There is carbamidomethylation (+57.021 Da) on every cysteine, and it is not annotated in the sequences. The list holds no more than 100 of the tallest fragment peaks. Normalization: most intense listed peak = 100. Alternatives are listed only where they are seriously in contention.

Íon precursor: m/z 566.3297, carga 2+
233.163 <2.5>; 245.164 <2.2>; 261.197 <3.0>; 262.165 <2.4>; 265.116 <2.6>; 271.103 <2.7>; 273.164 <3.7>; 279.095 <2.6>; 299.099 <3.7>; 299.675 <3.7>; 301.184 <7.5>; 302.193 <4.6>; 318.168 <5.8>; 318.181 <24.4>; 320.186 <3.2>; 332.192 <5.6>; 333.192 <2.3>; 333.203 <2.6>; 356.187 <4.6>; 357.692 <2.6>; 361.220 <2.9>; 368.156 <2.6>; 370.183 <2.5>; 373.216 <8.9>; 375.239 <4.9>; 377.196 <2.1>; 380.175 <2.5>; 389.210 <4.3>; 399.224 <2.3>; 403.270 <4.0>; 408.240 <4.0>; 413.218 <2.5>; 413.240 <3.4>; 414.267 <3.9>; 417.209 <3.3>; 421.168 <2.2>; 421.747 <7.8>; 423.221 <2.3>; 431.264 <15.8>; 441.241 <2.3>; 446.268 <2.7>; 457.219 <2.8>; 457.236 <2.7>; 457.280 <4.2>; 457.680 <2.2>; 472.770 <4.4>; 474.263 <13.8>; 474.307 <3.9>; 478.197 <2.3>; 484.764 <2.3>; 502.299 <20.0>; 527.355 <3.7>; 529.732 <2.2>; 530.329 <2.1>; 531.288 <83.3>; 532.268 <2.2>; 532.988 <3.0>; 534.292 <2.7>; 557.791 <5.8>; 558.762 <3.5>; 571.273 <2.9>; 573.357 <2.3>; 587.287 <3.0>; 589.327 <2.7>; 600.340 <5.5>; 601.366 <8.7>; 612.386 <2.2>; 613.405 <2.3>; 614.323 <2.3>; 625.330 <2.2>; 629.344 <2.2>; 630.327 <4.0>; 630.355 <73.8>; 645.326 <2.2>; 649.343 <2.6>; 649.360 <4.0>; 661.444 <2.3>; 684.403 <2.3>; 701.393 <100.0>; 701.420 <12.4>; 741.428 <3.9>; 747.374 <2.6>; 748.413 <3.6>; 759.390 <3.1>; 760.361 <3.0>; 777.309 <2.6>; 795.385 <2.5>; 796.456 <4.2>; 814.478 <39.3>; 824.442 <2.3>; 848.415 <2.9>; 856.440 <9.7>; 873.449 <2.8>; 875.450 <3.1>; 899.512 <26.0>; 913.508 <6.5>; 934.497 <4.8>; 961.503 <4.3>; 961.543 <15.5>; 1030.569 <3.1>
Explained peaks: 373.22 = y3 +PTR; 474.26 = y4 +T; 531.29 = y5 +G; 630.36 = y6 +V; 701.39 = y7 +A; 814.48 = y8 +I; 961.54 = y9 +F; 318.18 = b3 +AVF; 431.26 = b4 +I; 502.30 = b5 +A; 601.37 = b6 +V; 356.19 = y3-NH3; 457.24 = y4-NH3; 796.46 = y8-H2O; 399.22 = y8-NH3++; 472.77 = y9-NH3++; 741.43 = b8-H2O; 403.27 = a4; 474.31 = a5
Match: AVFIAVGTPTR
Match confidence: near certain
Theoretical neutral mass: 1130.6448 Da
Error: +0.0 ppm
Share of listed intensity explained: 59%
Backbone bonds with an ion: 7 of 10
Precursor neutral mass: 1130.645 Da
Peptide ends: one end was not made by the enzyme

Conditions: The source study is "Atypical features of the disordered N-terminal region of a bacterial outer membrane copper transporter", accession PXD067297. This sample is of Caulobacter vibrioides NA1000 origin. Sample details: strain: NA1000; medium: PYE. The digestion used trypsin. Mass spectrometer: timsTOF Pro.